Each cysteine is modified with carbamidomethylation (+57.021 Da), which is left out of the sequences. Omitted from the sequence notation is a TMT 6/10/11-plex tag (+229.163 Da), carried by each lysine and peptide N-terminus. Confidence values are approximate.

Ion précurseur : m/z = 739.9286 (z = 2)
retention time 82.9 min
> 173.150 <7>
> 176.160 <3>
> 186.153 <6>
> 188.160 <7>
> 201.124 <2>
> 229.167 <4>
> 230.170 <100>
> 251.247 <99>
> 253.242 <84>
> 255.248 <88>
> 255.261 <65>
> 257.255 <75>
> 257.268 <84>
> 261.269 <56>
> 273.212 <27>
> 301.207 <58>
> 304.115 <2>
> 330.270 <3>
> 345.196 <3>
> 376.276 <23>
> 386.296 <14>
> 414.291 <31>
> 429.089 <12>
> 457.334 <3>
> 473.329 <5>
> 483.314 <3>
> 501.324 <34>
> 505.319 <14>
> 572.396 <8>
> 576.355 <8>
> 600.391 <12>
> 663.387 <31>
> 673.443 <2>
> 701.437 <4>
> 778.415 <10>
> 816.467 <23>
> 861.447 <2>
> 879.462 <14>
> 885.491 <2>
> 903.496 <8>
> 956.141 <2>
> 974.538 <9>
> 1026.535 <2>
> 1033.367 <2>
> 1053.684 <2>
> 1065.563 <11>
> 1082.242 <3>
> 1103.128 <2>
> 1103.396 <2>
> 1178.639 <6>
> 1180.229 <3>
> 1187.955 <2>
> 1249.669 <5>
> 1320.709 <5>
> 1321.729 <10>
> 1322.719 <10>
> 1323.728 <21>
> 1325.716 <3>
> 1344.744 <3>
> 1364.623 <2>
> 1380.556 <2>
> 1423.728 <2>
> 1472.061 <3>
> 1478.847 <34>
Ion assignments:
376.276	y1
505.319	y2
576.355	y3
663.387	y4
778.415	y5
879.462	y6
1065.563	y8
1178.639	y9
301.207	b1
414.291	b2
501.324	b3
600.391	b4
701.437	b5
816.467	b6
903.496	b7
974.538	b8
861.447	y6-H2O
483.314	b3-H2O
885.491	b7-H2O
273.212	a1
386.296	a2
473.329	a3
572.396	a4
673.443	a5
1478.847	p
304.115	int(TDS)
230.170	tag ion
Call: AISVTDSAEK (confident)
Elemental formula: C58[13C]8H113N13[15N]2O22 | Calculated monoisotopic mass: 1477.8394 Da | Bonds covered: 9 of 9 | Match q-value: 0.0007 | Protein: D-dopachrome decarboxylase (A0A3Q2CSB7) | Residues: 64-73 | Organism: Cyprinodon variegatus | Specificity: one end was not made by the enzyme | Residues the ladder does not order: none

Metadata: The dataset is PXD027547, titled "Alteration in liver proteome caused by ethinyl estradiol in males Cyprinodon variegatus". The analysed material came from Cyprinodon variegatus. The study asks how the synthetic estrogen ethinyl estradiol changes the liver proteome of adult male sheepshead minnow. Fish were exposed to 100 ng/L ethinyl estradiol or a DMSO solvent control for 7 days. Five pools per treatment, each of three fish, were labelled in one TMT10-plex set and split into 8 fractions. The sample: run type: fraction series; material: liver; sex: male; TMT mix: 5 ethinyl estradiol 100 ng/L pools and 5 solvent control (DMSO) pools; time: 7 days exposure. The digestion used trypsin. Instrument | LTQ Orbitrap Elite.